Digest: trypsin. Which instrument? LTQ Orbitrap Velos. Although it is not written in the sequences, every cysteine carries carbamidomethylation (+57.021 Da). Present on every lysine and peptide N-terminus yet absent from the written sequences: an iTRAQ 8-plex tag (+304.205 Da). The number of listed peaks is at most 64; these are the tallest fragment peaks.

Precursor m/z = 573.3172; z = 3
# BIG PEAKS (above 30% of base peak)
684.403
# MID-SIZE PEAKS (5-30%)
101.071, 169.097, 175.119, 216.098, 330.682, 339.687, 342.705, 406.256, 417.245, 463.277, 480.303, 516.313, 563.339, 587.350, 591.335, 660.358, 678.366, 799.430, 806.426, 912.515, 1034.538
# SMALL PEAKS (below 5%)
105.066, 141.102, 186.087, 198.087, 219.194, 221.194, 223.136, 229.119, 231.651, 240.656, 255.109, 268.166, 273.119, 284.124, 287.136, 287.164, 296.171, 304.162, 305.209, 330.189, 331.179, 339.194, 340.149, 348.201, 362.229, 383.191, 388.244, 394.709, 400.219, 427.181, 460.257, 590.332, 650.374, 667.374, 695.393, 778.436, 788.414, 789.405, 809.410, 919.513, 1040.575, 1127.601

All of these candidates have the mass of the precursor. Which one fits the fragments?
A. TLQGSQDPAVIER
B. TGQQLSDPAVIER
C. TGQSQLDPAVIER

Best fit: C
b and y ions matched in the spectrum: 12 for A, 15 for B and 19 for C.

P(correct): 99%
Ion assignments: immonium Q = 101.071, internal-PA-CO = 141.102, internal-PA = 169.097, y1 = 175.119, internal-GQ = 186.087, internal-QS-H2O = 198.087, internal-QS = 216.098, internal-LD = 229.119, internal-GQS-H2O = 255.109, internal-PAV = 268.166, internal-GQS = 273.119, internal-DPA = 284.124, y2-NH3 = 287.136, y2 = 304.162, y6^2 = 342.705, internal-DPAV = 383.191, y7^2 = 400.219, b1 = 406.256, y3 = 417.245, b2 = 463.277, y4 = 516.313, a3 = 563.339, y5 = 587.350, b3 = 591.335, a4 = 650.374, b4-H2O = 660.358, y6-NH3 = 667.374, b4 = 678.366, y6 = 684.403, a5 = 778.436, b5-H2O = 788.414, b5-NH3 = 789.405, y7 = 799.430, b5 = 806.426, y8 = 912.515, b6 = 919.513, b7 = 1034.538, y9 = 1040.575, y10 = 1127.601